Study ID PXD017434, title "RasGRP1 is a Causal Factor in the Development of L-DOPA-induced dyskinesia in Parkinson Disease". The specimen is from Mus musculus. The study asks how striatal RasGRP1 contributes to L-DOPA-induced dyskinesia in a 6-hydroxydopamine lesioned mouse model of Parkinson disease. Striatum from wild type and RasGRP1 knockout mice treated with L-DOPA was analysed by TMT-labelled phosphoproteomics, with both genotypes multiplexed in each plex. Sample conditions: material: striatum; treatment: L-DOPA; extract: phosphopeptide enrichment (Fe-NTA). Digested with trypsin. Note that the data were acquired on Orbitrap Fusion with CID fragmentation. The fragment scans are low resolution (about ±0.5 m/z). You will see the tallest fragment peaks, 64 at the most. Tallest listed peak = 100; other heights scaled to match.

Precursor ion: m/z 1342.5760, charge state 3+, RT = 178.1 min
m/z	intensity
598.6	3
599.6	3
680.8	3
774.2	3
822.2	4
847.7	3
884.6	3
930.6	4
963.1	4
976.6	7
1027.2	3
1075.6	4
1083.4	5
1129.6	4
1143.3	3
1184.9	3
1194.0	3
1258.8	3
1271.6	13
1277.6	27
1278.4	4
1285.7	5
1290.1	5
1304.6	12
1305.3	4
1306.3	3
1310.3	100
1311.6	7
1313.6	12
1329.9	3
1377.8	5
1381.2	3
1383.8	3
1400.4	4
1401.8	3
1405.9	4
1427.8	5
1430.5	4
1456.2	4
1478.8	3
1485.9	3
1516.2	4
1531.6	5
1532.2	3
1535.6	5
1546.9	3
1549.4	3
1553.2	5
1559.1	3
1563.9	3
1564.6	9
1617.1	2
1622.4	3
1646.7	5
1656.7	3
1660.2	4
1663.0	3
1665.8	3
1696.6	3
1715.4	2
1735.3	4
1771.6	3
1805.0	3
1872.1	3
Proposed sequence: [TMT6plex]-GVNFAEEPMRS[Phospho]DS[Phospho]ENGEEEEAAEAGAFNAPVINR (confidence 0.90)
Elemental formula: C159[13C]4H252N45[15N]O67P2S; Mass error: +0.9 ppm; Backbone bonds with an ion: 8 of 33; Protein match: cAMP-dependent protein kinase type II-beta regulatory subunit (Prkar2b, P31324); Taxon: Mus musculus; Precursor neutral mass: 4024.706 Da; Order not fixed by the main ion series: G1-E6, P8-E20, A24-A26, N28-R34
Fragment ions:
598.6	3	?
599.6	3	?
680.8	3	?
774.2	3	?
822.2	4	?
847.7	3	b6
884.6	3	?
930.6	4	y8
963.1	4	?
976.6	7	b7
1027.2	3	?
1075.6	4	?
1083.4	5	?
1129.6	4	y11
1143.3	3	?
1184.9	3	?
1194.0	3	?
1258.8	3	y12
1271.6	13	?
1277.6	27	?
1278.4	4	?
1285.7	5	?
1290.1	5	?
1304.6	12	b20-18(2+)
1305.3	4	?
1306.3	3	?
1310.3	100	prec-98(3+)
1311.6	7	?
1313.6	12	b20(2+)
1329.9	3	y13
1377.8	5	?
1381.2	3	?
1383.8	3	?
1400.4	4	b23-98(2+)
1401.8	3	?
1405.9	4	?
1427.8	5	?
1430.5	4	?
1456.2	4	?
1478.8	3	?
1485.9	3	?
1516.2	4	?
1531.6	5	?
1532.2	3	?
1535.6	5	?
1546.9	3	?
1549.4	3	?
1553.2	5	?
1559.1	3	?
1563.9	3	?
1564.6	9	?
1617.1	2	?
1622.4	3	b27(2+)
1646.7	5	?
1656.7	3	?
1660.2	4	?
1663.0	3	?
1665.8	3	b29-98(2+)
1696.6	3	?
1715.4	2	?
1735.3	4	?
1771.6	3	?
1805.0	3	?
1872.1	3	?